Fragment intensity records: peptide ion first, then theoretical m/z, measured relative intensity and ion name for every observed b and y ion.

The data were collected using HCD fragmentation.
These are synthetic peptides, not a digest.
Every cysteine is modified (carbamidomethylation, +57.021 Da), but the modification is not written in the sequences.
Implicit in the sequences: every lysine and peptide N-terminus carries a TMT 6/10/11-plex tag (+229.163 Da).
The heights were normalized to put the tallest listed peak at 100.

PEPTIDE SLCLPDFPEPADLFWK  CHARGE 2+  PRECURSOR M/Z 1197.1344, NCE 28
317.2022	8	b1+
376.2757	22	y1+
430.2863	14	b2+
562.3550	20	y2+
590.3170	34	b3+
703.4010	100	b4+
709.4235	13	y3+
800.4538	2	b5+
822.5075	33	y4+
845.9376	9	y12++
902.4796	2	y13++
915.4807	75	b6+
937.5345	5	y5+
1062.5492	34	b7+
1105.6244	26	y7+
1234.6670	4	y8+
1288.6445	20	b9+
1331.7197	36	y9+
1478.7881	35	y10+
1571.7614	9	b12+
1690.8678	29	y12+
1803.9519	2	y13+

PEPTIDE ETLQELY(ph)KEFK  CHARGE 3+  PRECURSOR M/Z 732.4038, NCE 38
359.2128	100	b1+
376.2757	98	y1+
460.2605	61	b2+
505.3260	25	y4++
523.3442	71	y2+
573.3445	51	b3+
626.8408	21	y5++
652.3867	44	y3+
683.3828	49	y6++
701.4031	59	b4+
747.9041	9	y7++
772.4123	22	b8++
811.9334	5	y8++
830.4457	52	b5+
836.9336	23	b9++
868.4755	15	y9++
910.4678	15	b10++
918.9993	32	y10++
943.5298	32	b6+
1009.6447	8	y4+
1186.5594	6	b7+
1252.6743	4	y5+

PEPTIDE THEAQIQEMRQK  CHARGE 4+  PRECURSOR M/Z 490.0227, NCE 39
234.6420	50	b2++
299.1633	94	b3++
331.2179	26	b1+
334.6819	45	b4++
376.2757	46	y1+
396.2416	47	y4++
398.7112	34	b5++
455.2532	6	b6++
460.7629	26	y5++
468.2768	100	b2+
504.3343	22	y2+
524.7922	78	y6++
581.3342	77	y7++
583.8038	4	b8++
597.3194	25	b3+
645.3635	58	y8++
668.3565	28	b4+
680.8821	52	y9++
745.4034	10	y10++
796.4151	10	b5+

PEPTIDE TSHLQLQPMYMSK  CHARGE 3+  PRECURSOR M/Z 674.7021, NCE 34
278.1581	11	b3++
331.2179	3	b1+
334.7001	13	b4++
376.2757	16	y1+
398.7294	100	b5++
455.2714	37	b6++
463.3078	29	y2+
493.2560	13	y6++
519.3007	39	b7++
555.3088	26	b3+
567.8271	3	b8++
594.3483	29	y3+
668.3929	29	b4+
757.4116	32	y4+
796.4515	13	b5+
888.4521	11	y5+
909.5355	11	b6+
985.5048	63	y6+
1037.5941	13	b7+

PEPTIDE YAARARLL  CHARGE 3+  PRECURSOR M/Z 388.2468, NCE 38
132.1019	21	y1+
245.1860	9	y2+
314.7163	1	y5++
346.2081	33	b4++
381.7266	11	b5++
385.7534	19	y7++
393.2336	100	b1+
401.2871	10	y3+
459.7772	4	b6++
464.2707	84	b2+
472.3242	44	y4+
516.3192	1	b7++
535.3077	19	b3+
762.4460	3	b5+
770.4995	1	y7+

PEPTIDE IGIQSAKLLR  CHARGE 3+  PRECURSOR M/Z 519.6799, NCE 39
175.1190	100	y1+
288.2030	6	y2+
343.2543	22	b1+
379.7761	4	y4++
400.2757	27	b2+
401.2871	8	y3+
415.2947	5	y5++
458.8107	8	y6++
513.3598	40	b3+
522.8400	10	y7++
578.8763	79	b7++
579.3820	44	y8++
607.8928	64	y9++
635.4184	52	b8++
641.4184	9	b4+
691.9604	43	b9++
728.4504	5	b5+
758.5450	1	y4+
799.4875	2	b6+
829.5821	2	y5+
916.6141	5	y6+
1044.6727	4	y7+
1214.7782	4	y9+

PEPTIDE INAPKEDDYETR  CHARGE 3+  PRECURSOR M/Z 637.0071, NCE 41
175.1190	46	y1+
276.1666	100	y2+
343.2543	27	b1+
405.2092	4	y3+
457.2972	42	b2+
491.8261	9	b5++
528.3343	29	b3+
556.3474	6	b6++
568.2725	73	y4+
613.8609	21	b7++
642.8171	1	y8++
671.3744	78	b8++
683.2995	36	y5+
691.3435	21	y9++
726.8621	9	y10++
752.9060	10	b9++
783.8835	15	y11++
798.3264	9	y6+
817.4273	14	b10++
867.9512	9	b11++
927.3690	6	y7+
1284.6270	1	y8+
1381.6797	6	y9+
1452.7168	1	y10+

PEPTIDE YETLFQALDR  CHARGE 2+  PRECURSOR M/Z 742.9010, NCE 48
175.1190	100	y1+
290.1459	8	y2+
393.2336	52	b1+
403.2299	5	y3+
474.2671	7	y4+
522.2761	41	b2+
602.3256	4	y5+
623.3238	56	b3+
736.4079	47	b4+
749.3940	4	y6+
862.4781	2	y7+
883.4763	13	b5+
963.5258	5	y8+
1011.5349	5	b6+
1092.5684	2	y9+
1310.6830	2	b9+

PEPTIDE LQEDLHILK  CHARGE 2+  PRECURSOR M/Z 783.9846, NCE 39
343.2543	39	b1+
370.2550	2	y4++
376.2757	76	y1+
471.3128	23	b2+
483.2663	12	b6++
489.3598	73	y2+
539.8083	2	b7++
596.3504	1	b8++
600.3555	15	b3+
602.4438	41	y3+
612.8611	2	y8++
715.3824	100	b4+
739.5027	26	y4+
828.4664	47	b5+
852.5869	22	y5+
965.5254	46	b6+
967.6138	7	y6+
1078.6094	18	b7+
1096.6564	5	y7+
1191.6935	6	b8+
1224.7150	3	y8+

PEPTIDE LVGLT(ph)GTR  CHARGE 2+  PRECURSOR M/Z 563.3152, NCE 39
175.1190	100	y1+
276.1666	5	y2+
333.1881	42	y3+
343.2543	73	b1+
442.3227	40	b2+
499.3441	43	b3+
612.4282	22	b4+

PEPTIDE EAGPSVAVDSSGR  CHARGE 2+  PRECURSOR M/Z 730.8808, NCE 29
175.1190	7	y1+
359.2128	34	b1+
406.2045	100	y4+
430.2499	21	b2+
487.2714	21	b3+
521.2314	7	y5+
671.3562	7	b5+
691.3369	7	y7+
770.4246	17	b6+
841.4617	14	b7+
940.5301	14	b8+
974.4902	17	y10+
1031.5116	24	y11+
1055.5570	83	b9+
1102.5487	31	y12+

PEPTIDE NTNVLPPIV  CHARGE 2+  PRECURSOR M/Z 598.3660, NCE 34
231.1703	2	y2+
328.2231	15	y3+
344.2131	2	b1+
425.2758	100	y4+
445.2608	2	b2+
559.3038	18	b3+
658.3721	65	b4+
771.4562	88	b5+

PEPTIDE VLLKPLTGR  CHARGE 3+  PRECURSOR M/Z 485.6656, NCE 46
175.1190	73	y1+
232.1404	20	y2+
272.1661	3	y5++
329.2386	90	b1+
333.1881	16	y3+
442.3227	97	b2+
446.2722	8	y4+
450.7950	4	y6++
456.8360	100	b4++
505.3623	2	b5++
507.3371	9	y7++
543.3250	90	y5+
555.4067	49	b3+
561.9044	6	b6++
563.8791	20	y8++
612.4282	4	b7++
900.5828	7	y6+
1013.6669	8	y7+
1126.7510	13	y8+

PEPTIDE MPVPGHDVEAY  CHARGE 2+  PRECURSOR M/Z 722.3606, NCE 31
182.0812	4	y1+
253.1183	1	y2+
361.2107	12	b1+
424.7361	11	b6++
458.2635	4	b2+
482.2496	100	b7++
531.7838	27	b8++
557.3318	58	b3+
596.3051	41	b9++
631.8237	16	b10++
711.4061	22	b5+
733.3151	1	y6+
848.4650	4	b6+
887.3893	9	y8+
963.4919	5	b7+
1062.5604	1	b8+
1083.5105	2	y10+